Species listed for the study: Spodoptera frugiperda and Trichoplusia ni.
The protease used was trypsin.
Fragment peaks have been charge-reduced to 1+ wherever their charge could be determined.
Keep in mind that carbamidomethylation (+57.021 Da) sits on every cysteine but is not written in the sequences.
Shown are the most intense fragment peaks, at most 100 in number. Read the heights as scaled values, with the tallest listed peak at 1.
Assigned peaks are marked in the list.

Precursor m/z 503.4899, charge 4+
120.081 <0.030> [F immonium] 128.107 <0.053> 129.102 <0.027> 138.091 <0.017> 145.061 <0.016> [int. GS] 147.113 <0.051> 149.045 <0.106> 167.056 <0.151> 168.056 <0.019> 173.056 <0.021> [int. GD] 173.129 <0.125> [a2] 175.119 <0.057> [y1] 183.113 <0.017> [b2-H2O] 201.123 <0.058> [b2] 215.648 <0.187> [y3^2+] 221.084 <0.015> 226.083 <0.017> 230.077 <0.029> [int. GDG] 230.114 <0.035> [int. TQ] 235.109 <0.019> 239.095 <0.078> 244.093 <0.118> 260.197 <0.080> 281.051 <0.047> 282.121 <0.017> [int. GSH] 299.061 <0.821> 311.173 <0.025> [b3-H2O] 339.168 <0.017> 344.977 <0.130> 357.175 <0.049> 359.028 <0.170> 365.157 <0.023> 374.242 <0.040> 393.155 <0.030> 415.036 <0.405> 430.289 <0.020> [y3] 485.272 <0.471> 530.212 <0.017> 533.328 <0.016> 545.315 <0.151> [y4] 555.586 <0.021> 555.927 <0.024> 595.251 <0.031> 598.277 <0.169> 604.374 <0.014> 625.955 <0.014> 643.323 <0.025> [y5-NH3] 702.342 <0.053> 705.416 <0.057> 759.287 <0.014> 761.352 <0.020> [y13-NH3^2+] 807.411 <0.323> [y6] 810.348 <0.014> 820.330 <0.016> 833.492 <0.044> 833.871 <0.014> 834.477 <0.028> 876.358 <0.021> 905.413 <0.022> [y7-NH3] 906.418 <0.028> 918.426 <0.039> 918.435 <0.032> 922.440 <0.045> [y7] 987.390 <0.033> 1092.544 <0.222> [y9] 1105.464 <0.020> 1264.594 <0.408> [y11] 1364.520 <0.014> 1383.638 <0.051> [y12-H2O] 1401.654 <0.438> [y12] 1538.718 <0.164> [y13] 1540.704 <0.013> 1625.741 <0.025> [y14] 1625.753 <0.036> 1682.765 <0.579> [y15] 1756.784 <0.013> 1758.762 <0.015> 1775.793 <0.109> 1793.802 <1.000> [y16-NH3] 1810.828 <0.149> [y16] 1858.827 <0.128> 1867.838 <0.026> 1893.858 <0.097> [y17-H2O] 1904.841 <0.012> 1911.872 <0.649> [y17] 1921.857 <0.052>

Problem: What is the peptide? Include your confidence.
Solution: {"VTQGSHHGDGIDFDDVRR": 0.99}

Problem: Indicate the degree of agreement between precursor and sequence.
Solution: The m/z calculates to 503.4899, so the error is +0.1 ppm.

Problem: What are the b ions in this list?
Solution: b2.

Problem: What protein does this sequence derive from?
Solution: N(G),N(G)-dimethylarginine dimethylaminohydrolase 1 (LOC113500184, A0A7E5W7W9, Trichoplusia ni), residues 16 to 33.

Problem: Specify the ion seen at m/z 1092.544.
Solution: m/z 1092.544: y9, the last 9 residues (GIDFDDVRR), charge 1+.